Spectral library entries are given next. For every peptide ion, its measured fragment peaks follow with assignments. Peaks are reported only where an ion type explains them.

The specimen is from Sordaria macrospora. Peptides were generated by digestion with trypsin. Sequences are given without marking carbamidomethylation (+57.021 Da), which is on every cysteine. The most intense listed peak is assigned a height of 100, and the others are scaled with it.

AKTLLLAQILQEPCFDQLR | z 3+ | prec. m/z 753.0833
[175.12,5%][y1]  [197.13,1%][internal TL-18]
[199.18,4%][internal LL-28]  [200.10,5%][internal AQ]
[200.14,3%][b2]  [215.14,1%][internal TL]
[227.17,7%][internal LL]  [242.15,5%][internal QI]
[288.20,1%][y2]  [313.19,6%][internal LAQ]
[328.22,1%][internal TLL]  [355.23,1%][internal QIL]
[371.19,1%][internal LQE]  [416.26,11%][y3]
[426.27,3%][internal LLAQ]  [527.35,5%][b5]
[531.29,5%][y4]  [612.44,1%][a6]
[640.44,8%][b6]  [678.36,10%][y5]
[711.47,5%][b7]  [822.51,3%][b8-17]
[838.39,9%][y6]  [839.53,10%][b8]
[935.43,100%][y7]  [952.62,16%][b9]
[1046.47,4%][y8-18]  [1064.48,11%][y8]
[1065.70,5%][b10]  [1174.52,4%][y9-18]
[1192.54,15%][y9]  [1305.61,3%][y10]
[1306.61,5%][y10+i]
Est. probability: 0.99

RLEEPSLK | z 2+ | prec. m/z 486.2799
[70.06,27%][imm P]  [84.08,40%][imm K-17]
[86.10,88%][imm L/I]  [101.11,1%][imm K]
[129.10,65%][y1-18]  [130.09,64%][y1-17]
[147.11,100%][y1]  [167.08,4%][internal PS-18]
[185.09,2%][internal PS]  [242.19,8%][y2-18]
[243.17,1%][y2-17]  [260.20,29%][y2]
[270.19,3%][b2]  [347.23,7%][y3]
[348.17,1%][b6-17(2+)]  [382.21,2%][b3-17]
[399.24,17%][b3]  [426.27,7%][y4-18]
[444.28,43%][y4]  [477.77,1%][parent-17(2+)]
[500.28,18%][a4]  [511.25,2%][b4-17]
[528.28,88%][b4]  [555.31,3%][y5-18]
[625.33,3%][b5]  [684.36,19%][a6]
[694.35,41%][b6-18]  [695.34,6%][b6-17]
[712.36,72%][b6]  [797.45,63%][a7]
[807.43,2%][b7-18]  [815.45,2%][y7]
[825.44,57%][b7]
Est. probability: 0.99